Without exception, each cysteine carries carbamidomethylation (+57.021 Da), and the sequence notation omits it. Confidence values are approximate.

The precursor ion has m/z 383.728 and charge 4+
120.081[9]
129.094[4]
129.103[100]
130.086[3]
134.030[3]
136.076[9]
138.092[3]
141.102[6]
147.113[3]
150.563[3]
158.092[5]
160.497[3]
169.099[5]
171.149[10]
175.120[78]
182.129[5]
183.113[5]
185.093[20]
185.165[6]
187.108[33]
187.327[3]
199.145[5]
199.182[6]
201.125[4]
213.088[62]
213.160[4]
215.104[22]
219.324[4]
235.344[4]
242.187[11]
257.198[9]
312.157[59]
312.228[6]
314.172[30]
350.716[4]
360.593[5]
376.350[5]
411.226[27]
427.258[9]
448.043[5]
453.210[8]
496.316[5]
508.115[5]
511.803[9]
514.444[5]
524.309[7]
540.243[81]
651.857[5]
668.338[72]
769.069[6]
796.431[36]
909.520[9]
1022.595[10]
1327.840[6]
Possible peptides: {"VPDVVLIKKSYDR": "almost certain, 99%"}
Calculated mass: 1530.8770 Da
Intensity explained: 74%
Cleavages seen: 9 of 12
Protein: 60S ribosomal export protein NMD3 (NMD3, Q96D46)
Protein positions: 398-410
Taxon: Homo sapiens
Measured neutral mass: 1530.883 Da
Order not shown by the fragments: V1-D3, Y11-D12
Peak labels: {"imm. Y": 136.076, "y1-17": 158.092, "int(VV-28)": 171.149, "y1": 175.120, "int(PD-28)": 185.093, "int(VL-28)": 185.165, "int(DV-28)": 187.108, "int(VV)": 199.145, "int(PD)": 213.088, "int(VL)": 213.160, "int(DV)": 215.104, "int(IK)": 242.187, "int(KK)": 257.198, "b3": 312.157, "int(VVL)": 312.228, "int(DVV)": 314.172, "b4": 411.226, "int(DVVL)": 427.258, "y3": 453.210, "y8^2+": 511.803, "int(PDVVL)": 524.309, "y4": 540.243, "y5": 668.338, "y6": 796.431, "y7": 909.520, "y8": 1022.595}

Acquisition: The sample was obtained from Homo sapiens. Digestion protease: trypsin. Fragmented using HCD.